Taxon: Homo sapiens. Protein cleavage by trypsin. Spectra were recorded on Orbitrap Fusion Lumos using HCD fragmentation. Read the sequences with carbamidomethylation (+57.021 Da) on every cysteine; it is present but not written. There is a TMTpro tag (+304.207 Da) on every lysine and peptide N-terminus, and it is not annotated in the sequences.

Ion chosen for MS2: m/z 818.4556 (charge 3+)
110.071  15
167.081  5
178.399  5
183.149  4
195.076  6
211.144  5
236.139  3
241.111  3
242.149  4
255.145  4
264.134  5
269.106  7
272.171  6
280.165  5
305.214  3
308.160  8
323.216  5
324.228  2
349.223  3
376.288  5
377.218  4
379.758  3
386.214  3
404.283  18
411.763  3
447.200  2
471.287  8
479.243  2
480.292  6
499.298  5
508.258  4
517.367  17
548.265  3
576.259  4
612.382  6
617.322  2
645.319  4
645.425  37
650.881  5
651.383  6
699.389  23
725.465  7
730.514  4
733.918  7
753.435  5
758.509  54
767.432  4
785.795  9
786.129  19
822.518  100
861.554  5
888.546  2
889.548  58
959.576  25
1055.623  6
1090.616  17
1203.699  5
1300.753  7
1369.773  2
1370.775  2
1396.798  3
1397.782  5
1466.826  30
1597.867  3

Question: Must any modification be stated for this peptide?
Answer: Yes. On the peptide: phosphorylation on S7.

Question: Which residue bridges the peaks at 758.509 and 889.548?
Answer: It works out to 131.039, which fits methionine (M) (residue mass 131.040).

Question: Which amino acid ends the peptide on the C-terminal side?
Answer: Arginine, symbol R.

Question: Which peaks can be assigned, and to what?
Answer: 272.171 [y2 +PR], 386.214 [y3 +N], 499.298 [y4 +L], 612.382 [y5 +I], 725.465 [y6 +L], 822.518 [y7 +P], 411.763 [y7^2], 959.576 [y8 +H], 480.292 [y8^2], 1090.616 [y9 +M], 1203.699 [y10 +I], 1300.753 [y11 +P], 650.881 [y11^2], 404.283 [b1 +V], 517.367 [b2 +I], 645.425 [b3 +Q], 758.509 [b4 +L], 889.548 [b5 +M], 255.145 [y2-NH3], 1369.773 [y12-H3PO4], 1466.826 [y13-H3PO4], 733.918 [y13-H3PO4^2], 1597.867 [y14-H3PO4], 1055.623 [b7-H3PO4], 1396.798 [b10-H3PO4], 767.432 [b11-H3PO4^2], 376.288 [a1], 730.514 [a4], 861.554 [a5], 785.795 [prec-H3PO4^3], 183.149 [int PI-CO], 211.144 [int PI], 241.111 [int MH-CO], 242.149 [int IQ], 269.106 [int MH], 324.228 [int PLI], 479.243 [int PIMH], 110.071 [immonium H], 305.214 [intact tag], 651.383 [y11^2 isotope], 786.129 [prec-H3PO4^3 isotope], 1370.775 [y12-H3PO4 isotope]

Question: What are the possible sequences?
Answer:
* VIQLMPS[Phospho]PIMHPLILNPR (prob. 99%)